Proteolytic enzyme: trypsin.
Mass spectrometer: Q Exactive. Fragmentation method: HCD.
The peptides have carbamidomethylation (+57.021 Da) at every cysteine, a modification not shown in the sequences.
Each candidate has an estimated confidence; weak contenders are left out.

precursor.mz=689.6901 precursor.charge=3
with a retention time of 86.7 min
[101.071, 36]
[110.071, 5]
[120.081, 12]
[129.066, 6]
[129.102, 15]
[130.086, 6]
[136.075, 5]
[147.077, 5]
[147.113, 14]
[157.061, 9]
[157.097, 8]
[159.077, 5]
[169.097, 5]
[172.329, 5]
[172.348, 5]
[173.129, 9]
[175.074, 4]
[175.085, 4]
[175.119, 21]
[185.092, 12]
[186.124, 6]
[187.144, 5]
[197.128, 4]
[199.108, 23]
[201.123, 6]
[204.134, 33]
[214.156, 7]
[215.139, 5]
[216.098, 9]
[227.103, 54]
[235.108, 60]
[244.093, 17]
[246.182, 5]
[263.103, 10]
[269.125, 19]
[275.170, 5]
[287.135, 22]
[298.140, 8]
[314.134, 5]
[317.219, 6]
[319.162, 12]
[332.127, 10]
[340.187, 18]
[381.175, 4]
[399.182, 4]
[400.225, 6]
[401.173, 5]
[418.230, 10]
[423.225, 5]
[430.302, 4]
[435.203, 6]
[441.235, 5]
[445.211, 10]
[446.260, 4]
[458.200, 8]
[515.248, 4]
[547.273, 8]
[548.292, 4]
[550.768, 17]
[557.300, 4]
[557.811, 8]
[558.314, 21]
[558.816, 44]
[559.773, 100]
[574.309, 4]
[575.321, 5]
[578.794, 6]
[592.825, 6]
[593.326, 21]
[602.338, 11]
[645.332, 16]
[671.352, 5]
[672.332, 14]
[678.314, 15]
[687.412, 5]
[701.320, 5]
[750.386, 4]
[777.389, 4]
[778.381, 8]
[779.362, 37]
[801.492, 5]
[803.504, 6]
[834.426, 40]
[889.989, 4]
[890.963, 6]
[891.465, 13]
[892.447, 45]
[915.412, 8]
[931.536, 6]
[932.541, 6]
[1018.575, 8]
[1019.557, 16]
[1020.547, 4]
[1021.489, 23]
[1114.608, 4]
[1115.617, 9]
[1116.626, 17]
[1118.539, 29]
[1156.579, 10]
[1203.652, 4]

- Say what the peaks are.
  147.113 y1 +K | 275.170 y3 +GA | 435.203 y4 +C | 548.292 y5 +L | 778.381 y7 +TE | 891.465 y8 +I | 1156.579 y10 +HQ | 578.794 y10++ | 750.386 y13++ +ETL | 834.426 y15++ +PA | 890.963 y16++ +L | 159.077 b2 +AS | 287.135 b3 +Q | 400.225 b4 +L | 129.102 y1-H2O | 130.086 y1-NH3 | 201.123 y2-NH3 | 381.175 y7-NH3++ | 777.389 y14-NH3++ | 269.125 b3-H2O | 101.071 immonium Q | 110.071 immonium H

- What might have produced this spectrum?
  ASQLPAETLHQITELCGAK, 98%

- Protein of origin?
  RalBP1-associated Eps domain-containing protein 2 (REPS2, Q8NFH8, Homo sapiens), residues 81 to 99.